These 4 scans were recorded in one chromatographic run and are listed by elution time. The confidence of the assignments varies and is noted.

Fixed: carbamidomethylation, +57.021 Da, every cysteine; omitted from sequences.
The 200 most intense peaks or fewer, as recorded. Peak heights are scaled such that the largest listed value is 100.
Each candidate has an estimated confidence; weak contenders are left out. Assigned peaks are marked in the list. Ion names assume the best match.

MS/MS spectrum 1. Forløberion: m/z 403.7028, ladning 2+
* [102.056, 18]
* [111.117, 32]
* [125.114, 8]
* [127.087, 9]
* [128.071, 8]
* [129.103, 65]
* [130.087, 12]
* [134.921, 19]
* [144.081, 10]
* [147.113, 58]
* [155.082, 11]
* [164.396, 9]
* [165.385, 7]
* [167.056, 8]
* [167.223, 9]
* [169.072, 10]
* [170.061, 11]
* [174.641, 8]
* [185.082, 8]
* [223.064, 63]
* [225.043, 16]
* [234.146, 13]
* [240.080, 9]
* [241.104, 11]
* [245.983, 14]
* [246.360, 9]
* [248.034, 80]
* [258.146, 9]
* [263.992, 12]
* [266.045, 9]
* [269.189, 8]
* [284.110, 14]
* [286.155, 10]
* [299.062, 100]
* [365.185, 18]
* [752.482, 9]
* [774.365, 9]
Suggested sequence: no confident match
Measured neutral mass: 805.391 Da

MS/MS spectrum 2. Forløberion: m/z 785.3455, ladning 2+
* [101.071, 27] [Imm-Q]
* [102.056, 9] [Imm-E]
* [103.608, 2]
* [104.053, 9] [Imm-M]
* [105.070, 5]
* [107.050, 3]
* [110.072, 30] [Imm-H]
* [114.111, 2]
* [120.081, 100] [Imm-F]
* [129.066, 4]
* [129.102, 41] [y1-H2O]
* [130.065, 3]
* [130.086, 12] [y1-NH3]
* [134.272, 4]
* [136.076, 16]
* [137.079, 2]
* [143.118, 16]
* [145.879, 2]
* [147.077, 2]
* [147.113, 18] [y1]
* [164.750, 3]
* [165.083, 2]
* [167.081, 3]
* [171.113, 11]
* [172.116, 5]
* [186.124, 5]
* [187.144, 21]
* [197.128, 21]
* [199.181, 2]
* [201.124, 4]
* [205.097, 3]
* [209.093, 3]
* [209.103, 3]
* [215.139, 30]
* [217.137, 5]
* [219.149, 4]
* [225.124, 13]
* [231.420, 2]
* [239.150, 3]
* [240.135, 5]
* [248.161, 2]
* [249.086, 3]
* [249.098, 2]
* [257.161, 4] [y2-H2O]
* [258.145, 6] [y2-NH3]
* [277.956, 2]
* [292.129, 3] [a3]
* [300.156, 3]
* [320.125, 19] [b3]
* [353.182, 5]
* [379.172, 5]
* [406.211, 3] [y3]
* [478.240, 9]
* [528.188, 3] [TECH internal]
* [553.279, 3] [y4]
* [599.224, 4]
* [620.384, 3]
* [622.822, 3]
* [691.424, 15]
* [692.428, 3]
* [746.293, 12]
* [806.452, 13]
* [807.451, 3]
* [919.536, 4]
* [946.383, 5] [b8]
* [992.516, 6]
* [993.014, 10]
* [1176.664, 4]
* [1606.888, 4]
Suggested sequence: GDFVTECHAFMQK, 0.65 / another sequence or form, 0.35
Measured neutral mass: 1568.676 Da

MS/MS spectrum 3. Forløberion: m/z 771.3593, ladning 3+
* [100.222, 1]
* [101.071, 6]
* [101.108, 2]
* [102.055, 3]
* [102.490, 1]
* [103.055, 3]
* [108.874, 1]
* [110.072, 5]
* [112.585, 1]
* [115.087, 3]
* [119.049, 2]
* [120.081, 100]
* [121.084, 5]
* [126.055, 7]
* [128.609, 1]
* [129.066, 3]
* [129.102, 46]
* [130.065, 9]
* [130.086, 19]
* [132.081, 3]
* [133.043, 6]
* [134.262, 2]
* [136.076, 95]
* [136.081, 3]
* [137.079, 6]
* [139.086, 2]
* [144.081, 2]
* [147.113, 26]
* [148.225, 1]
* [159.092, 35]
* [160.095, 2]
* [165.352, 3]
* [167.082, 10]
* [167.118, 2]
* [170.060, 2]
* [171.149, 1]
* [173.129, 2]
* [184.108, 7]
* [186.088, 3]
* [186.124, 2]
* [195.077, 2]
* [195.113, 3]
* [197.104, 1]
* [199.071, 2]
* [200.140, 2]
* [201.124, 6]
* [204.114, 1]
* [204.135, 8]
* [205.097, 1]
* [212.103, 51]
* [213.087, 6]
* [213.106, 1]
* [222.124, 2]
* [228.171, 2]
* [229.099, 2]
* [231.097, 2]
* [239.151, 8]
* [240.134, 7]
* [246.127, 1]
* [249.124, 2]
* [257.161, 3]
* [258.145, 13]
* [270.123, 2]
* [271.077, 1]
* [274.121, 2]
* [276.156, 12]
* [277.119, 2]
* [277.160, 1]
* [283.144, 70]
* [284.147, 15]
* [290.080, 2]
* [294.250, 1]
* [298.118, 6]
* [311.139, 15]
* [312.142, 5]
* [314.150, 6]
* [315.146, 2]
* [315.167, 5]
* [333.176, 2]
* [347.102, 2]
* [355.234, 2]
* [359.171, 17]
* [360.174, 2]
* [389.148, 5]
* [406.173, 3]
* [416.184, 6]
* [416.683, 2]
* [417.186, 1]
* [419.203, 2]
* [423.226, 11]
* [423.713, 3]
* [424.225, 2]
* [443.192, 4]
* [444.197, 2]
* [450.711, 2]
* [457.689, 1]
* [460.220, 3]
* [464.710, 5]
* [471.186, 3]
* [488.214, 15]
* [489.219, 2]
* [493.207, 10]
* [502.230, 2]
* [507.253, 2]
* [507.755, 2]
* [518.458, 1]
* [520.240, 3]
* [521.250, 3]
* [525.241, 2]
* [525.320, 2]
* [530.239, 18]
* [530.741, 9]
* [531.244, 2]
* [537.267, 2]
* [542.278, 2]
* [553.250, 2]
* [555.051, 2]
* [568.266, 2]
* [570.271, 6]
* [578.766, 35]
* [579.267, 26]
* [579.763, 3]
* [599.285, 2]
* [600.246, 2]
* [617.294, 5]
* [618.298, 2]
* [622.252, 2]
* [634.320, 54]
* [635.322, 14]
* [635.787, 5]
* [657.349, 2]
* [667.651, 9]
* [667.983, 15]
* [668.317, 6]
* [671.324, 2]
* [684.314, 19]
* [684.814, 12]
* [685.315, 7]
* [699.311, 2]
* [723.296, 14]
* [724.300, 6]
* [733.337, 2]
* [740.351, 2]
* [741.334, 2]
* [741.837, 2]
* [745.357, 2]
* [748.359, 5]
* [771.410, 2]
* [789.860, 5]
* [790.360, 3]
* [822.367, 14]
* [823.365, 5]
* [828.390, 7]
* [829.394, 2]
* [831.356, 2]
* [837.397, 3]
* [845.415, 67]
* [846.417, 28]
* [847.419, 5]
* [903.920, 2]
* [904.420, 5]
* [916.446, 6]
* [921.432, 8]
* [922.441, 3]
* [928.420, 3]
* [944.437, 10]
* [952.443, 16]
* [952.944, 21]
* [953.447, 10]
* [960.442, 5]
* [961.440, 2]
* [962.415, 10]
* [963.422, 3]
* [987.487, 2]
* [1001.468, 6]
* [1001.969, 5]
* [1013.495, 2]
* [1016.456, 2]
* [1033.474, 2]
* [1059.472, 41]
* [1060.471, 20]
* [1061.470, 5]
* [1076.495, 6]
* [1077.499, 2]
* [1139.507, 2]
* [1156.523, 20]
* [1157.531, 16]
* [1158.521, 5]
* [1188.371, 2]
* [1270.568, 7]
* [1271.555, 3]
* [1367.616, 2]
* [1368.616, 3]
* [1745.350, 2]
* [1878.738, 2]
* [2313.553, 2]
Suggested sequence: unassigned
Measured neutral mass: 2311.056 Da

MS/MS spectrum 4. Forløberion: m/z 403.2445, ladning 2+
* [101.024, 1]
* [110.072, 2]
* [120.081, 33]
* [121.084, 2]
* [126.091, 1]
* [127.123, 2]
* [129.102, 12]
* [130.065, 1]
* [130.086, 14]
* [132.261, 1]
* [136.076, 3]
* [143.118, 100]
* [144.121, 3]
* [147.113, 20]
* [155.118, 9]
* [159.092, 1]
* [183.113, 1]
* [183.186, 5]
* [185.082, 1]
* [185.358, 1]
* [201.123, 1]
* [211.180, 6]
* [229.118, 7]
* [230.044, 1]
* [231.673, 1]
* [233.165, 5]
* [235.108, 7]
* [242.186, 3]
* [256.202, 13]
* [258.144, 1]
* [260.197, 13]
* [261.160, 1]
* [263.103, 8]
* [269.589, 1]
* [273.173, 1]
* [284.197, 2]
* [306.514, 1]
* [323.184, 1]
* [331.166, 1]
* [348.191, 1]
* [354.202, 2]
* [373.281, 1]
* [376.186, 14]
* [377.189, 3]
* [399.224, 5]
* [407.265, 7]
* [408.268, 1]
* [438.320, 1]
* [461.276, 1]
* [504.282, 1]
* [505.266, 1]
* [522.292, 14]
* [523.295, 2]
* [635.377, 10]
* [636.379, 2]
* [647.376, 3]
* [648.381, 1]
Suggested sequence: not identified
Measured neutral mass: 804.474 Da

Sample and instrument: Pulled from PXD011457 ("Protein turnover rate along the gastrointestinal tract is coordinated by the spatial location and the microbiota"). Organism of origin: Mus musculus. Sample conditions: fraction: SAX fraction pH 3. The proteins underwent trypsin digestion. Peptides were fragmented with HCD.